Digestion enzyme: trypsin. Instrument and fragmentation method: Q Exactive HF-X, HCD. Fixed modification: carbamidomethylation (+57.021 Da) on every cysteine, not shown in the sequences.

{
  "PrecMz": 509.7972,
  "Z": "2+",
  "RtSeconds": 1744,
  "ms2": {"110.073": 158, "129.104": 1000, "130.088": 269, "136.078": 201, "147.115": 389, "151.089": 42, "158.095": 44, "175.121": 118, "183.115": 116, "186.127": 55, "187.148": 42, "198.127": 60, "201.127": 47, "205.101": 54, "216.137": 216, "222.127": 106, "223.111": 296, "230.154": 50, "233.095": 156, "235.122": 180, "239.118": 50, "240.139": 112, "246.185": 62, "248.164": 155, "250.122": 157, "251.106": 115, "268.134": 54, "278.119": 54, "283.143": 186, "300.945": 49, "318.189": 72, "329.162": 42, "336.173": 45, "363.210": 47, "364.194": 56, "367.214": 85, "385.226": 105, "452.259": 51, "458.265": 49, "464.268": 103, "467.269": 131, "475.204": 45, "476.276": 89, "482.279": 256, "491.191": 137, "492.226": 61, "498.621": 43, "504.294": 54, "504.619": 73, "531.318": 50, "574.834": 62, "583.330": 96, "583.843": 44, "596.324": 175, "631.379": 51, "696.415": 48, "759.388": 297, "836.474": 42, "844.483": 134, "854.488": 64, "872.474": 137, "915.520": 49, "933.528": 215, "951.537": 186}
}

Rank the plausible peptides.
NVRPEYIK (99%)

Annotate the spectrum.
y1-H2O 129.104
y1-NH3 130.088
immonium Y 136.078
y1 147.115
a2 186.127
int. VRPE 482.279
b5 596.324
b6 759.388
a7 844.483
b7 872.474

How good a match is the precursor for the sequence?
The theoretical m/z is 509.7876, which gives an error of +18.8 ppm.

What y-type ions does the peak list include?
y1.

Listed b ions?
b5, b6 and b7.

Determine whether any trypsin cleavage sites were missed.
Missed cleavages: none.